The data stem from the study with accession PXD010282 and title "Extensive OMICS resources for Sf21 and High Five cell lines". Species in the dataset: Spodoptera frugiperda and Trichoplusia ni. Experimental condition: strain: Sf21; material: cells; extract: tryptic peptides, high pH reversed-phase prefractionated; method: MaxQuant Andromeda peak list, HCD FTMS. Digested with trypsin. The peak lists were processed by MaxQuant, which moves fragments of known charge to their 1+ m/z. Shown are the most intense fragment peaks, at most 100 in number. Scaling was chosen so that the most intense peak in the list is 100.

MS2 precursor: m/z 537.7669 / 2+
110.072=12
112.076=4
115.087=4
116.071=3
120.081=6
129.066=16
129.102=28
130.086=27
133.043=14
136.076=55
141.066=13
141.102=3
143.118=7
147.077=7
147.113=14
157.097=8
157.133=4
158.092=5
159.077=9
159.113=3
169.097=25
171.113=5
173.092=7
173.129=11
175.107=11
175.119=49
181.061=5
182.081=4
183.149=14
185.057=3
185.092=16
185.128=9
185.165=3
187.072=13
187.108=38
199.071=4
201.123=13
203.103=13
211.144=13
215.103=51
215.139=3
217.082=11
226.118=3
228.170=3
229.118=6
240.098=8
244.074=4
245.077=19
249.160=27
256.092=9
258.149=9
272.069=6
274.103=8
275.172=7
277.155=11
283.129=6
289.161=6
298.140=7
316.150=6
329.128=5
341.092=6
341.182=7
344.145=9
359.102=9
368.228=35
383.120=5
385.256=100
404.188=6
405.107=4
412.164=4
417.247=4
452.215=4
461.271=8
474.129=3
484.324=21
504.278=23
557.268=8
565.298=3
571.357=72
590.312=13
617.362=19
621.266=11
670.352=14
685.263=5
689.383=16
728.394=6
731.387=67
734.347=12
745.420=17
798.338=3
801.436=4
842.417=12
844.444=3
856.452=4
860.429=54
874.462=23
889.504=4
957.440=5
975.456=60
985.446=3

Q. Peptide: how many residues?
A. Number of residues: 9.

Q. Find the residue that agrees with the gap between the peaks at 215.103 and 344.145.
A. The distance between the peaks is 129.042, which fits the residue mass of glutamate (E), 129.043.

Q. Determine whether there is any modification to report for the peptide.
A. Yes, it bears carbamidomethylation on C4.

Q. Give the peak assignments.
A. imm(C(cam)) (133.043), y1-NH3 (158.092), y1 (175.119), int. PI-CO (183.149), a2 (187.108), int. PI (211.144), b2 (215.103), int. DE-CO (217.082), int. DE (245.077), a3 (316.150), b3 (344.145), y3-NH3 (368.228), y3 (385.256), int. DEC(+57.02) (405.107), y4 (484.324), y5 (571.357), y6 (731.387), y7-H2O (842.417), y7 (860.429), y8-H2O (957.440), y8 (975.456)

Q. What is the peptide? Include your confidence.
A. VDEC(+57.02)SVPIR - 0.99

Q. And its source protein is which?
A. Vacuolar protein sorting-associated protein 26C (LOC118271107, A0A9R0EWB5, Spodoptera frugiperda), residues 205 to 213 (shared; other genes: 1).

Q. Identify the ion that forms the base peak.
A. m/z 385.256 is assigned as y3, that is, the last 3 residues (PIR), charge 1+.